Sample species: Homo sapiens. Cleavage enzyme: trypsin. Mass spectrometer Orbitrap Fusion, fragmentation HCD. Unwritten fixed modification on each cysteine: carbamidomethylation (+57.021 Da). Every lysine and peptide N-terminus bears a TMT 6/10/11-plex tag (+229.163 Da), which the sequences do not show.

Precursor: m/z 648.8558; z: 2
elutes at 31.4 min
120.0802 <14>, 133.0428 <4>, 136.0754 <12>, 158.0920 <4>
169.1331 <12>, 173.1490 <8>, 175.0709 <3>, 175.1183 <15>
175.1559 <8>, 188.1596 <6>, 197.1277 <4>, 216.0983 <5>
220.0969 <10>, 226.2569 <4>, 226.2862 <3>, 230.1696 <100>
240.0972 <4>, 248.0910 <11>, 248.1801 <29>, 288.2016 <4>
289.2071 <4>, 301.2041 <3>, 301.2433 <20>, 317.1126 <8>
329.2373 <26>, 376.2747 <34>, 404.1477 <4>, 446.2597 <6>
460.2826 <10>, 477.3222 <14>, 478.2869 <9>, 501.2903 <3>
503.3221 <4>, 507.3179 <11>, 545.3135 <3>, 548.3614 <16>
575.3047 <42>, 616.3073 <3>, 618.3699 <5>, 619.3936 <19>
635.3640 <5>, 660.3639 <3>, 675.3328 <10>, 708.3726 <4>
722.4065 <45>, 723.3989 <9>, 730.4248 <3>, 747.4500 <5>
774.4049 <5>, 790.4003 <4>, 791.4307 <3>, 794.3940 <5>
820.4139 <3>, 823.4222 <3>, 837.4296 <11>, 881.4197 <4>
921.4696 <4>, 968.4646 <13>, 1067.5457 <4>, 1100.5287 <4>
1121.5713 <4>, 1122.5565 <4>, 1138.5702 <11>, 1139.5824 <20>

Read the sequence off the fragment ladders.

Precursor m/z 648.8558, charge 2+, neutral mass 1295.697 Da.

y ions, from the C-terminus, starting at water plus a proton (19.018):
y1 376.2747: +357.2569 = K(+229.16)
y2 507.3179: +131.0432 = M
y3 635.3640: +128.0461 = Q
y4 722.4065: +87.0425 = S
y5 837.4296: +115.0231 = maybe D
y6 968.4646: +131.0350 = M
Taking the last y ion from MH+ leaves 328.24 = V with the terminal +229.16

Starting from a proton (1.007), the b series reads from the N-terminus:
b1 329.2373: +328.2300 = V with the terminal +229.16
b2 460.2826: +131.0453 = M
b3 575.3047: +115.0221 = maybe D
b5 790.4003: +215.0956 = a gap that could be N + T, or Q + S
Gap between the last b ion and the whole peptide (MH+, less water): 488.29 = a gap that could be K(+229.16) + M

That gives VM[115.0221 Da]SQMK; these steps do not settle the rest.

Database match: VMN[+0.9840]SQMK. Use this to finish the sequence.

115.0221: N[+0.9840], 115.027 by calculation
The peptide's calculated mass is 1295.698 Da.

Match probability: 99%
Fragment ions: tag ion at 230.1696, a1 at 301.2433, b1 at 329.2373, y1 at 376.2747, b2 at 460.2826, y2 at 507.3179, b3 at 575.3047, y3 at 635.3640, y4 at 722.4065, b5 at 790.4003, y5-NH3 at 820.4139, y5 at 837.4296, y6 at 968.4646